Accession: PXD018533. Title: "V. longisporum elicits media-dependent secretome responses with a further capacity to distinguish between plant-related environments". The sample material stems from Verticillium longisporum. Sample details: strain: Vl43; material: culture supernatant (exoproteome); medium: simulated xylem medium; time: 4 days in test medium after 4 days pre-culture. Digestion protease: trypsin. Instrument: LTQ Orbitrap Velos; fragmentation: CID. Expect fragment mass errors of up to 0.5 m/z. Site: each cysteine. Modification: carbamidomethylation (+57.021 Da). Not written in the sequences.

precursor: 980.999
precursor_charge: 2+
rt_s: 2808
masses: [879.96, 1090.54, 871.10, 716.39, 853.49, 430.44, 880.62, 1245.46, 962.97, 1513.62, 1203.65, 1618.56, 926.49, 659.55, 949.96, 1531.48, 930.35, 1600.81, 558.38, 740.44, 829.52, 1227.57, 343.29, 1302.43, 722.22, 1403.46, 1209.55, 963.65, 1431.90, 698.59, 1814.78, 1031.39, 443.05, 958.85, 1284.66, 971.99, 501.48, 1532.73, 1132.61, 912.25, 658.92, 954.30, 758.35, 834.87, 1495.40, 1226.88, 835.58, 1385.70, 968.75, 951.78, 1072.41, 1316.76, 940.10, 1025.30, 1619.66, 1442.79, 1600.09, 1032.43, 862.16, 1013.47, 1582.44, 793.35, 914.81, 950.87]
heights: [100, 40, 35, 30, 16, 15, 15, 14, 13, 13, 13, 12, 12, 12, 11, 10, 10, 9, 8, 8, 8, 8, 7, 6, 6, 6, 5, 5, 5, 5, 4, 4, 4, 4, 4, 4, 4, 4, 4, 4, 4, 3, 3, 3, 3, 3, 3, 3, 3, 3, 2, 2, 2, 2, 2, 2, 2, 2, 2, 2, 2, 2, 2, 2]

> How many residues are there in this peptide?
Number of residues: 19.

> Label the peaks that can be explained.
343.29,y(3) +PVK
430.44,y(4) +S
501.48,y(5) +A
558.38,y(6) +G
659.55,y(7) +T
716.39,y(8) +G
829.52,y(9) +L
1090.54,y(11) +CT
1203.65,y(12) +I
1316.76,y(13) +L
658.92,y(13) 2+
1431.90,y(14) +D
1532.73,y(15) +T
879.96,y(17) 2+ +PE
758.35,b(7)
1031.39,b(9) +IC
1132.61,b(10) +T
1245.46,b(11) +L
1302.43,b(12) +G
1531.48,b(15) +TGA
1618.56,b(16) +S
1814.78,b(18) +PV
1072.41,y(11)-H2O
740.44,b(7)-H2O
853.49,b(8)-H2O
1013.47,b(9)-H2O
1227.57,b(11)-H2O
1284.66,b(12)-H2O
1385.70,b(13)-H2O
1442.79,b(14)-H2O
1513.62,b(15)-H2O
1600.81,b(16)-H2O
871.10,y(17)-H2O 2+ or b(8)
930.35,y(10) or y(18) 2+
971.99,prec-H2O 2+
1032.43,b(9) 13C
1619.66,b(16) 13C

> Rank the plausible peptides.
TTPETDLICTLGTGASPVK, almost certain, 99%

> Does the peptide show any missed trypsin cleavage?
None present.

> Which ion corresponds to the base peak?
The signal at m/z 879.96 corresponds to y(17) 2+, namely the last 17 residues (PETDLICTLGTGASPVK), charge 2+.

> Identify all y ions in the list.
y3, y4, y5, y6, y7, y8, y9, y11, y12, y13, y14, y15 and y17.

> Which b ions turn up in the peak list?
b7, b9, b10, b11, b12, b15, b16 and b18.